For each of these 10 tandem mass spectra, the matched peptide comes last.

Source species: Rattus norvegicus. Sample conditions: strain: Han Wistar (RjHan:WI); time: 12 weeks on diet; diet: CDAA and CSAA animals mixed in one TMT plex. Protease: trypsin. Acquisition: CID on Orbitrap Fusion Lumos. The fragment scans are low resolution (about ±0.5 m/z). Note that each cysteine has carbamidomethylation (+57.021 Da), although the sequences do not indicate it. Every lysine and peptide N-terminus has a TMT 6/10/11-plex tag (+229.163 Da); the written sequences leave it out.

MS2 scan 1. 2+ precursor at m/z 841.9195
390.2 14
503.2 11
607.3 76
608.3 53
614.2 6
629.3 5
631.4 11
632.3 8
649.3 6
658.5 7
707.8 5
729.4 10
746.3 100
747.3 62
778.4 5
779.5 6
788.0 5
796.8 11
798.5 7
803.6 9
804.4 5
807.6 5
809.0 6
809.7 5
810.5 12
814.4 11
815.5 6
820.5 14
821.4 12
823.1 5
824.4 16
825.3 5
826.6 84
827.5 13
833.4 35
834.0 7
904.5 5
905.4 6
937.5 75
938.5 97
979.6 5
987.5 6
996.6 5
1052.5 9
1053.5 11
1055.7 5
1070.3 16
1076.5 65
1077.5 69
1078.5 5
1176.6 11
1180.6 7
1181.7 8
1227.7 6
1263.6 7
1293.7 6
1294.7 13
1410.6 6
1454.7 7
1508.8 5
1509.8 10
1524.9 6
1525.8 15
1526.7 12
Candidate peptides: {"CLQDGTGDVSFVR": 0.99}
Labelled peaks: b4 746.3; y5 607.3; y9 937.5; b8 1076.5; b4 iso1 747.3; precursor-18(2+) 833.4; b1 390.2; b3 631.4; b2 503.2; b4-17 729.4; y10 1052.5; y11 1180.6; y7 779.5; b3-17 614.2; y12 1293.7; b12 1508.8; b6 904.5

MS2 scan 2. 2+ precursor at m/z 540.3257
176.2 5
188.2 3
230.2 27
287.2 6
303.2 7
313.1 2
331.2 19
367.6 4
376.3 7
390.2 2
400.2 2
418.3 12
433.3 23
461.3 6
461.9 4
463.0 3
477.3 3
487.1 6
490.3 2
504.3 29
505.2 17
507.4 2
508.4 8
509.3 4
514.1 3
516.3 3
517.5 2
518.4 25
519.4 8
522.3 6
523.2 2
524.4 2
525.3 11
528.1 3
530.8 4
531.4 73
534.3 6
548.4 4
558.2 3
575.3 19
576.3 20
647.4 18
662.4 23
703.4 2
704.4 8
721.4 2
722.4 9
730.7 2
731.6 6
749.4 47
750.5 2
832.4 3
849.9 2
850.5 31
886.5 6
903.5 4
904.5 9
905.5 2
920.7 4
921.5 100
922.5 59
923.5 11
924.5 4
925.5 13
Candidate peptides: {"TSSAAGK": 0.99}
Labelled peaks: precursor-18(2+) 531.4; y6 749.4; y3 504.3; y5 662.4; y2 433.3; b4 576.3; y4 575.3; b1 331.2; b5 647.4; b3 505.2; b2 418.3; b6 704.4; y1 376.3; a1 303.2; a4 548.4; a3 477.3; b2-18 400.2; a2 390.2; y6 iso1 750.5

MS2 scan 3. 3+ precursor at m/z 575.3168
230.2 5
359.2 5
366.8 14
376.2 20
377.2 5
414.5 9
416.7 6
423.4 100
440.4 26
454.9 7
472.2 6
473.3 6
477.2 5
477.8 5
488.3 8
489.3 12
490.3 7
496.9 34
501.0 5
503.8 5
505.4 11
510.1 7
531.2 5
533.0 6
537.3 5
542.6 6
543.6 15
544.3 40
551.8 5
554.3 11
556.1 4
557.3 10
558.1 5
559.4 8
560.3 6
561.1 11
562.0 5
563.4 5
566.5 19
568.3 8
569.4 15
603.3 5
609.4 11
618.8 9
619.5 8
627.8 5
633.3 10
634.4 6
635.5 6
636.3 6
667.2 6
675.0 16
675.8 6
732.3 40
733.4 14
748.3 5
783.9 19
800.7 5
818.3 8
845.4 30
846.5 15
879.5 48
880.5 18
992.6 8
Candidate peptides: {"FGGAAVFPDQEK": 0.99}
Labelled peaks: y5(2+) 423.4; b7 879.5; b4-18 544.3; b6 732.3; y6(2+) 496.9; y5 845.4; b7(2+) 440.4; y1 376.2; b7 iso1 880.5; b11(2+) 675.0; precursor-18(3+) 569.4; y5 iso1 846.5; b6(2+) 366.8; b6 iso1 733.4; y2 505.4; y3 or b5 633.3; y6 992.6; y1-17 359.2; y4 748.3

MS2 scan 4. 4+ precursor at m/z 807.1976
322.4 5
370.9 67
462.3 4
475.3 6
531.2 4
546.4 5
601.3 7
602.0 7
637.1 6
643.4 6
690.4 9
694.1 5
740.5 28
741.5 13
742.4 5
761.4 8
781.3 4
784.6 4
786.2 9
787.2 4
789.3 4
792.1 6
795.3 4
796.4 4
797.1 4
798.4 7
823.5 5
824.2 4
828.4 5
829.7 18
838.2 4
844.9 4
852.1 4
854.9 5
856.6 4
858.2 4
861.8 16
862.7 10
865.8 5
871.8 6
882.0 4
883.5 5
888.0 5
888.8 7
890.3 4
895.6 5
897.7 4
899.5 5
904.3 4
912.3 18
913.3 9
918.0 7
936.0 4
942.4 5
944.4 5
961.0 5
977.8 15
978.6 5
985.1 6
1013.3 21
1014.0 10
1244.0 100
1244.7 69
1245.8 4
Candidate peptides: {"GTLQQFVDNFFQSVLAPGHAVPPAVK": 0.90}
Labelled peaks: b21(2+) 1244.0; y5(2+) 370.9; y5 740.5; b16(2+) 1013.3; b15(2+) 977.8; y5 iso1 741.5; y14(2+) 786.2; b10(2+) 690.4; y2 475.3; y4 643.4; y3 546.4

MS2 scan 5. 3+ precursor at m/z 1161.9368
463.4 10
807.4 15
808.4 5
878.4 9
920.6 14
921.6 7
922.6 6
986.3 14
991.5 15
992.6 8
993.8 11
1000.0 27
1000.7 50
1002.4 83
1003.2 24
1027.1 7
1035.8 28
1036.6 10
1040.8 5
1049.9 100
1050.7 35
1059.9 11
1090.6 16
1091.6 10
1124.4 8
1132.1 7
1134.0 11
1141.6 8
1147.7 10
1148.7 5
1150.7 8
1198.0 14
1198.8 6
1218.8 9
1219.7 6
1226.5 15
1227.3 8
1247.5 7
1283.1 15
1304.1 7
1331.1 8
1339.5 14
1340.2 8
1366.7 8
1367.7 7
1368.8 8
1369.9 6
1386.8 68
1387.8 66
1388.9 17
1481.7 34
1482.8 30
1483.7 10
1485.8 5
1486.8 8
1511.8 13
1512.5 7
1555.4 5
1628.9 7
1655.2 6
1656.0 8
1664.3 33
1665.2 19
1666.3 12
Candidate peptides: {"GSNTCELVFEDCKVPAANILSQESK": 0.99}
Labelled peaks: b14(2+) 1049.9; y14(2+) 1002.4; y11 1386.8; y11 iso1 1387.8; b11 1481.7; b11 iso1 1482.8; b13(2+) 1000.0; b8 1090.6; y5 807.4; b7 991.5; b19(2+) 1283.1; b18(2+) 1226.5; b20(2+) 1339.5; y6 920.6; y17(2+) 1198.0; y15(2+) 1059.9; b16(2+) 1134.0; y8 1147.7; y2 463.4; b8 iso1 1091.6; y9 1218.8; b6 878.4; b7 iso1 992.6; b10 1366.7; y6 iso1 921.6; b10 iso1 1367.7; y8 iso1 1148.7; y12 1485.8; y5 iso1 808.4

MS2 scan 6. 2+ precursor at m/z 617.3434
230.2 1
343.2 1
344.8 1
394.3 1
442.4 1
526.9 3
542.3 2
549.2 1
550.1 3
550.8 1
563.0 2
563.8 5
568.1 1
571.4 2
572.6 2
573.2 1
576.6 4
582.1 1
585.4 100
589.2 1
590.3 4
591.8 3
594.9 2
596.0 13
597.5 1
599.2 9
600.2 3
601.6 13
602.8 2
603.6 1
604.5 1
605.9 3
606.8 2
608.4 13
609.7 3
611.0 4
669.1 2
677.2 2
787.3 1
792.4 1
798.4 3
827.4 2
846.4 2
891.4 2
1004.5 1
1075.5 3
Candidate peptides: {"LVLNEM(ox)NR": 0.90}
Labelled peaks: precursor-18(2+) 608.4; b5 798.4; y7 891.4

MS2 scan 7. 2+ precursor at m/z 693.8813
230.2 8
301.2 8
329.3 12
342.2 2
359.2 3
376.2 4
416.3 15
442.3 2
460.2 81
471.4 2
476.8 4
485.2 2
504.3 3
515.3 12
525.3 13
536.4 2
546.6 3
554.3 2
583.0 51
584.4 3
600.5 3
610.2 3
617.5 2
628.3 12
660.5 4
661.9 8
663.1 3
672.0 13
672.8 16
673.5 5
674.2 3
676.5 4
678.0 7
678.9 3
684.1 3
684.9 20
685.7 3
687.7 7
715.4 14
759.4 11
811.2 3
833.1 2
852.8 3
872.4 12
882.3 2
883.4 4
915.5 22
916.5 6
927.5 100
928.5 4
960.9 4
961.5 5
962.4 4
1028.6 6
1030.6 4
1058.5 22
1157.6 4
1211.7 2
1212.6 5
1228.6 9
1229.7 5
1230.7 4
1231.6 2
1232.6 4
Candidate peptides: {"VWISPDTPSR": 0.99}
Labelled peaks: b6 927.5; y4 460.2; y9 1058.5; precursor-18(2+) 684.9; b4 715.4; b1 329.3; y8 872.4; b2 515.3; b3 628.3; y7 759.4; a1 301.2; b7 1028.6; b9 1212.6; b6 iso1 928.5; a3 600.5; y3 359.2; y4-18 442.3; y3-17 342.2

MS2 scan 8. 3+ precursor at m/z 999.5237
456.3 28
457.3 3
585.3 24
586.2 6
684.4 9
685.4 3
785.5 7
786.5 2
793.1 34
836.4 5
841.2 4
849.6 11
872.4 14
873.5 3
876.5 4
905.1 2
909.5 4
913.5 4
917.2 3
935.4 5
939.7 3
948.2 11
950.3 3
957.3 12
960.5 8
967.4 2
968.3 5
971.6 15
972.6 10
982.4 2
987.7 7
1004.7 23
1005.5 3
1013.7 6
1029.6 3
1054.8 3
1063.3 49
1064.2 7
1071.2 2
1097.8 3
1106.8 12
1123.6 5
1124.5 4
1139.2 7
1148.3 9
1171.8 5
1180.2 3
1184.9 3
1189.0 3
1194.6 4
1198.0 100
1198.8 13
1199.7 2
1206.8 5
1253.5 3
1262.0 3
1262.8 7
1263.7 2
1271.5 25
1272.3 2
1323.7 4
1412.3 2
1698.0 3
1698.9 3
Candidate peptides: {"VFQGNANYAENFIQSIVSTVEPALR": 0.99}
Labelled peaks: b20-18(2+) 1198.0; b17(2+) 1063.3; b12(2+) 793.1; y4 456.3; b21(2+) 1271.5; y5 585.3; b16-18(2+) 1004.7; y9 971.6; y8 872.4; b18(2+) 1106.8; b15(2+) 957.3; b15-18(2+) 948.2; b13(2+) 849.6; y9 iso1 972.6; y6 684.4; b19-18(2+) 1148.3; b7 960.5; y7 785.5; b16(2+) 1013.7; y5 iso1 586.2; b20(2+) 1206.8; b8 1123.6; y11 1171.8; b10 1323.7; b8 iso1 1124.5; b9 1194.6; b14(2+) 913.5; y6 iso1 685.4; b13 1698.0; b13 iso1 1698.9; y4 iso1 457.3; y8 iso1 873.5; y7 iso1 786.5

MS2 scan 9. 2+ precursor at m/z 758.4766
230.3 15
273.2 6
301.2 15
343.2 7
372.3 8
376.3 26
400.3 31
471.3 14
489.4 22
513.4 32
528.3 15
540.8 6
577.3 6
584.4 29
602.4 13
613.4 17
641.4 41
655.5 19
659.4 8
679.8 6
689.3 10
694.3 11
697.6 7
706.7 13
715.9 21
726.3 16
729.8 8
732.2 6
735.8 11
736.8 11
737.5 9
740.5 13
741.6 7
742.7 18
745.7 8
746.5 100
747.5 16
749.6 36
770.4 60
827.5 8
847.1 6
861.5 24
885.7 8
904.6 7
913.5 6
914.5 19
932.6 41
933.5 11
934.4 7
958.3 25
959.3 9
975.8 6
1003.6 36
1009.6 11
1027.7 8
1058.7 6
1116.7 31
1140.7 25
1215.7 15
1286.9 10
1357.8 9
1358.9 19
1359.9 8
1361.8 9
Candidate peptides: {"AGLLEGGSLLK": 0.85, "AGLLGEGSLLK": 0.10}
The order of two neighbouring residues is in doubt.
Labelled peaks (first sequence): y5 746.5; b6 770.4; y7 932.6; precursor-18(2+) 749.6; b4 584.4; y1 376.3; b10 1140.7; y2 489.4; b8 914.5; y5 iso1 747.5; y10 1215.7; b1 301.2; b3 471.3; y3 602.4; y7 iso1 933.5; b9-18 1009.6; y4 689.3; b9 or y8-18 1027.7; b7 827.5; a1 273.2

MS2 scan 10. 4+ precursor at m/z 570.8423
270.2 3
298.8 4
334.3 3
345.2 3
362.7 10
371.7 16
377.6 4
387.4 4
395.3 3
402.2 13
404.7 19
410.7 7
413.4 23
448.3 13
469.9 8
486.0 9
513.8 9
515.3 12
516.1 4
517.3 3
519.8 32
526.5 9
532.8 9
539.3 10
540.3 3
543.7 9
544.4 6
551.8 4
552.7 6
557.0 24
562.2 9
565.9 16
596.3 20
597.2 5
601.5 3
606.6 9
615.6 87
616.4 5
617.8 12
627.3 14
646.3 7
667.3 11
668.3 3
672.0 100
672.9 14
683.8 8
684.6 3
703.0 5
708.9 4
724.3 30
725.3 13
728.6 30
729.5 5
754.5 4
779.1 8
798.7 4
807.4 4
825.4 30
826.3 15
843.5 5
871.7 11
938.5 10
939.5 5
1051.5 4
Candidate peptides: {"KSVAGQTVLITGAGHGIGR": 0.99}
Labelled peaks: b9(2+) 672.0; b8(2+) 615.6; y9 825.4; b10(2+) 728.6; y8 724.3; y9(2+) 413.4; y6 596.3; b7(2+) 565.9; y9 iso1 826.3; b15(3+) 627.3; y8 iso1 725.3; y4 402.2; b6(2+) 515.3; y7 667.3; b14(2+) 871.7; y5 539.3; y10 938.5; y8(2+) 362.7; y11(2+) 526.5; y10(2+) 469.9; b17(3+) 683.8; b11(2+) 779.1; y10 iso1 939.5; y6 iso1 597.2; b3(2+) 387.4; y11 1051.5; y6(2+) 298.8; y16(2+) 754.5; y7(2+) 334.3; y5 iso1 540.3; y3 345.2; y7 iso1 668.3